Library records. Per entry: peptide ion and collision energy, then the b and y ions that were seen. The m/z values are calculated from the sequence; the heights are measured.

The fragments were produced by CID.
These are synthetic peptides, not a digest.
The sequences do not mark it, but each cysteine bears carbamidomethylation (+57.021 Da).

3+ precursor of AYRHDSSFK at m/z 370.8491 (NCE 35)
[147.113,12] = y1
[191.110,2] = y3 2+
[196.108,1] = b3 2+
[234.626,3] = y4 2+
[235.108,6] = b2
[264.638,30] = b4 2+
[292.140,7] = y5 2+
[294.181,9] = y2
[322.151,42] = b5 2+
[360.669,94] = y6 2+
[365.667,100] = b6 2+
[381.213,9] = y3
[391.209,15] = b3
[409.183,27] = b7 2+
[438.720,41] = y7 2+
[468.245,70] = y4
[482.717,48] = b8 2+
[520.251,43] = y8 2+
[528.268,11] = b4
[583.272,24] = y5
[643.295,2] = b5
[730.327,2] = b6
[817.359,5] = b7

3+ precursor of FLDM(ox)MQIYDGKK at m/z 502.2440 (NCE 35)
[261.160,11] = b2
[305.663,3] = y5 2+
[332.229,3] = y3
[362.205,2] = y6 2+
[376.187,2] = b3
[426.235,1] = y7 2+
[447.256,7] = y4
[491.755,3] = y8 2+
[523.222,3] = b4
[565.273,5] = y9 2+
[610.320,17] = y5
[622.786,100] = y10 2+
[654.263,3] = b5
[679.810,35] = b11 2+
[723.404,8] = y6
[782.321,9] = b6
[895.405,4] = b7

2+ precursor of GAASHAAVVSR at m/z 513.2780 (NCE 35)
[175.119,2] = y1
[200.103,2] = b3
[262.151,10] = y2
[287.135,4] = b4
[361.219,27] = y3
[370.214,63] = y7 2+
[413.730,47] = y8 2+
[424.194,24] = b5
[426.222,2] = b10 2+
[449.249,59] = y9 2+
[460.288,23] = y4
[484.767,12] = y10 2+
[495.231,48] = b6
[531.325,63] = y5
[566.268,13] = b7
[602.362,100] = y6
[665.337,17] = b8
[739.421,43] = y7
[764.405,12] = b9
[826.453,14] = y8
[851.437,4] = b10
[897.490,4] = y9

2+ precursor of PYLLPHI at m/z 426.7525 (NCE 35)
[132.102,1] = y1
[261.123,51] = b2
[269.161,11] = y2
[296.694,3] = y5 2+
[361.205,98] = b6 2+
[366.214,48] = y3
[374.207,24] = b3
[378.226,2] = y6 2+
[479.298,20] = y4
[487.292,9] = b4
[584.344,10] = b5
[592.382,100] = y5
[721.403,6] = b6
[755.445,21] = y6

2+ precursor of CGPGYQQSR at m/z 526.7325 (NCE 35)
[175.119,1] = y1
[218.059,5] = b2
[262.151,7] = y2
[315.112,4] = b3
[341.169,2] = y5 2+
[372.134,5] = b4
[390.210,10] = y3
[418.206,100] = y7 2+
[446.717,5] = y8 2+
[518.268,72] = y4
[535.197,4] = b5
[663.255,4] = b6
[681.331,11] = y5
[738.353,6] = y6
[791.314,3] = b7
[835.406,23] = y7
[878.346,2] = b8
[892.427,2] = y8